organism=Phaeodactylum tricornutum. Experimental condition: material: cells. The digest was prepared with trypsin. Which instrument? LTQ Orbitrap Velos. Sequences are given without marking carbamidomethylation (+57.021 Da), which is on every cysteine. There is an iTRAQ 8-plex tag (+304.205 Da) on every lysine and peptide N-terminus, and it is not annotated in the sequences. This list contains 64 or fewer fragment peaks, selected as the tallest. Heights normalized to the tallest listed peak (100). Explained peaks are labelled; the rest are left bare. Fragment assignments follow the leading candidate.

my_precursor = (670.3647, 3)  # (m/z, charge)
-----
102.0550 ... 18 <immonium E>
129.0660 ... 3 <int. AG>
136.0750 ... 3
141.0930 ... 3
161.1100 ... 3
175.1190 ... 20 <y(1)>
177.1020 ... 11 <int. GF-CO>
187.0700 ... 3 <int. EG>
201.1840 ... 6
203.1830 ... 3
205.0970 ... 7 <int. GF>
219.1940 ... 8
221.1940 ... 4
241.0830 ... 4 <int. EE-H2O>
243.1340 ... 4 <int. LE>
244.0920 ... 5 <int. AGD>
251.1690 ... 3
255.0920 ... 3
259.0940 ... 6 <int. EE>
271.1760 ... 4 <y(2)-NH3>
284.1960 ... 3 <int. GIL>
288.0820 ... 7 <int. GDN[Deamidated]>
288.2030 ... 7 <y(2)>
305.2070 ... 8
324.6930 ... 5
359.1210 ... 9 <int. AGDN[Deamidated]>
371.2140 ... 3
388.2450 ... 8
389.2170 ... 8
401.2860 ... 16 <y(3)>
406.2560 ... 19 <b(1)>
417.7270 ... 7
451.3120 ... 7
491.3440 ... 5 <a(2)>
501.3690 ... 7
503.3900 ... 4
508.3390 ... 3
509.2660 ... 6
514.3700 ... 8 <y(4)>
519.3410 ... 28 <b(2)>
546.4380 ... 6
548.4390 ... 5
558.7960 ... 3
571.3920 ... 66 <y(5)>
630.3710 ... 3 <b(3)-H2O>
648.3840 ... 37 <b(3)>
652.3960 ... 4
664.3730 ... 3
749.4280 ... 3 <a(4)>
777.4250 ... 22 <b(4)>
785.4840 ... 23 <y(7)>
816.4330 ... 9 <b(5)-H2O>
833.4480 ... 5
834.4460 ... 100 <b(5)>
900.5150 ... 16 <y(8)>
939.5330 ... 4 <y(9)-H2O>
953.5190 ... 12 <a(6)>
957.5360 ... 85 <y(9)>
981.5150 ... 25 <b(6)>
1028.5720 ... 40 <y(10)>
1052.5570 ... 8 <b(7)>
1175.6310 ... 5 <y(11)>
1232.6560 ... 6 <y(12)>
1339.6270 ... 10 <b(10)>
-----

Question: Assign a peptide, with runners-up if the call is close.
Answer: TLEEGFAGDN[Deamidated]VGILLR (confident)

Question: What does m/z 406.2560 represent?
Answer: That's b(1) at m/z 406.2560, in other words the first residue (T), charge 1+.

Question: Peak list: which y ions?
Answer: y1, y2, y3, y4, y5, y7, y8, y9, y10, y11 and y12.